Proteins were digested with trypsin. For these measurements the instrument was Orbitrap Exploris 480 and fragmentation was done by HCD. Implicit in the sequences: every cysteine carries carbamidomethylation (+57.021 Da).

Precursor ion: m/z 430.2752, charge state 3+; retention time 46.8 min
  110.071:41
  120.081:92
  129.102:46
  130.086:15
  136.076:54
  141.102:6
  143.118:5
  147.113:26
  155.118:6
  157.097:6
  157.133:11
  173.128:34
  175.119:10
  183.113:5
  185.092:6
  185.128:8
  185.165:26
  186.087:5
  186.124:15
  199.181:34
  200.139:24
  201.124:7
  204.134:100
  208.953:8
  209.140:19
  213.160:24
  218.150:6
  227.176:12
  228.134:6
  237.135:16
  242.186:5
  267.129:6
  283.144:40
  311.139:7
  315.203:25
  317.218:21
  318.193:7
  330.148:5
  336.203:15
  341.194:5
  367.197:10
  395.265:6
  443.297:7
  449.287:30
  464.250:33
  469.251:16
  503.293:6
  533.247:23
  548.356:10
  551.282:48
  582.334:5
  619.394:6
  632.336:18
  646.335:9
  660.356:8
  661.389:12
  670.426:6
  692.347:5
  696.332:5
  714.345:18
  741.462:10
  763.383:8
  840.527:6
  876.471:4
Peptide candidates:
1. HVVIVANLKPAK, probability 99%
Chemical formula: C60H105N17O14
Precursor mass error: +0.8 ppm
Intensity explained: 29%
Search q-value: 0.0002
Stretches of unproven order: H1-V2, N7-L8
Annotation: 147.113 is y1, 218.150 is y2, 315.203 is y3, 443.297 is y4, 670.426 is y6, 741.462 is y7, 840.527 is y8, 237.135 is b2, 336.203 is b3, 449.287 is b4, 548.356 is b5, 619.394 is b6, 129.102 is y1-H2O, 130.086 is y1-NH3, 200.139 is y2-H2O, 201.124 is y2-NH3, 318.193 is b3-H2O, 209.140 is a2, 110.071 is immonium H
Probable co-eluting peptide: NLAIIAHVDHGK, 3+, precursor 429.91. Ions: 204.134 is y2, 228.134 is b2, 341.194 is y3, 692.347 is y6, 763.383 is y7, 876.471 is y8